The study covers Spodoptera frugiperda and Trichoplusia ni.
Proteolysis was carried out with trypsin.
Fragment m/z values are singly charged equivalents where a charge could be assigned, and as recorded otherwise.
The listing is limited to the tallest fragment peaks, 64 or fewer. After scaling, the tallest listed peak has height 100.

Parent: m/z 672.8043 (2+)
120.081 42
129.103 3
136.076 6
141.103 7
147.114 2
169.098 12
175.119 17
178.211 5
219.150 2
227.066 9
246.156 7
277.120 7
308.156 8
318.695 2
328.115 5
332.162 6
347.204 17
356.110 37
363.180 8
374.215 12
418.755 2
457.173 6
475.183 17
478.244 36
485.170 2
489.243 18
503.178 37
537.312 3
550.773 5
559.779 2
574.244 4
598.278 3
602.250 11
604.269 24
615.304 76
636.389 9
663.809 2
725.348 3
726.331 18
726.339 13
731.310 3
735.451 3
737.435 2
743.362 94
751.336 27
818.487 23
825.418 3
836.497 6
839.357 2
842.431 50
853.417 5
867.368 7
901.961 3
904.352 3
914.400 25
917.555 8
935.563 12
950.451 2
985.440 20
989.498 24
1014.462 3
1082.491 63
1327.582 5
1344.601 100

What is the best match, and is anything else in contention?
(pyro)-QDEFVQHMTAR
Chance of being right: 0.99

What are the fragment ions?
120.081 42 imm(F)
129.103 3 unassigned
136.076 6 unassigned
141.103 7 unassigned
147.114 2 unassigned
169.098 12 unassigned
175.119 17 y1
178.211 5 unassigned
219.150 2 unassigned
227.066 9 b2
246.156 7 y2
277.120 7 internal-EF
308.156 8 y5++
318.695 2 unassigned
328.115 5 a3
332.162 6 unassigned
347.204 17 y3
356.110 37 b3
363.180 8 y6-H2O++
374.215 12 unassigned
418.755 2 unassigned
457.173 6 unassigned
475.183 17 a4
478.244 36 y4
485.170 2 b4-H2O
489.243 18 unassigned
503.178 37 b4
537.312 3 unassigned
550.773 5 y9-H2O++
559.779 2 y9++
574.244 4 unassigned
598.278 3 y5-NH3
602.250 11 b5
604.269 24 unassigned
615.304 76 y5
636.389 9 unassigned
663.809 2 unassigned
725.348 3 y6-H2O
726.331 18 unassigned
726.339 13 y6-NH3
731.310 3 unassigned
735.451 3 unassigned
737.435 2 unassigned
743.362 94 y6
751.336 27 unassigned
818.487 23 unassigned
825.418 3 unassigned
836.497 6 unassigned
839.357 2 unassigned
842.431 50 y7
853.417 5 unassigned
867.368 7 b7
901.961 3 unassigned
904.352 3 unassigned
914.400 25 unassigned
917.555 8 unassigned
935.563 12 unassigned
950.451 2 unassigned
985.440 20 unassigned
989.498 24 y8
1014.462 3 unassigned
1082.491 63 unassigned
1327.582 5 unassigned
1344.601 100 prec

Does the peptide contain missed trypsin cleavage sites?
None.

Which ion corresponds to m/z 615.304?
The signal at m/z 615.304 is annotated y5: the last 5 residues (HMTAR), charge 1+.

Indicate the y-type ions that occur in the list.
y1, y2, y3, y4, y5, y6, y7, y8 and y9.